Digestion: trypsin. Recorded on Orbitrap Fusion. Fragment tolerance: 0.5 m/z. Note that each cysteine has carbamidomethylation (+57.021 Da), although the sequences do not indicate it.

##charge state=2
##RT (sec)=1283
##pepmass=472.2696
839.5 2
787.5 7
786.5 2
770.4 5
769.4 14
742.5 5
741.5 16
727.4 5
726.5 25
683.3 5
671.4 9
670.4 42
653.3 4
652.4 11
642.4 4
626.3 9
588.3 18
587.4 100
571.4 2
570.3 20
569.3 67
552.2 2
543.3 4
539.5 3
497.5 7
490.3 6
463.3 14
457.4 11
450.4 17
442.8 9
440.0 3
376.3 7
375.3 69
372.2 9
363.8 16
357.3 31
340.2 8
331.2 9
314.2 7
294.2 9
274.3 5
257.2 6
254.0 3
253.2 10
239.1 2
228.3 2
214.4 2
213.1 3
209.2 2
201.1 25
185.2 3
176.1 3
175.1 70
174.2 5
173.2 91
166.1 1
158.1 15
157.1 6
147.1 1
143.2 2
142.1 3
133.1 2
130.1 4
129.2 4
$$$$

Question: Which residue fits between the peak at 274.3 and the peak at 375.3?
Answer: The spacing of 101.0 matches threonine (T), whose residue mass is 101.0.

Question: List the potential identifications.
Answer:
* SLRPDTVR (very strong)

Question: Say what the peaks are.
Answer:
  157.1 y1-H2O
  158.1 y1-NH3
  173.2 a2
  175.1 y1
  201.1 b2
  257.2 y2-NH3
  274.3 y2
  294.2 y5^2+
  340.2 b3-NH3
  357.3 b3
  372.2 y6^2+
  375.3 y3
  376.3 y3 13C
  463.3 p-H2O^2+
  490.3 y4
  569.3 b5
  587.4 y5
  588.3 y5 13C
  642.4 a6
  652.4 b6-H2O
  670.4 b6
  671.4 b6 13C
  726.5 y6-NH3
  727.4 y6-NH3 13C
  741.5 a7
  769.4 b7
  770.4 b7 13C

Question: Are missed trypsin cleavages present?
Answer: There are none.

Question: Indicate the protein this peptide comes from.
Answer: 4,4'-diaponeurosporenoate glycosyltransferase (MSMEG_1097, A0QRF4), residues 87 to 94.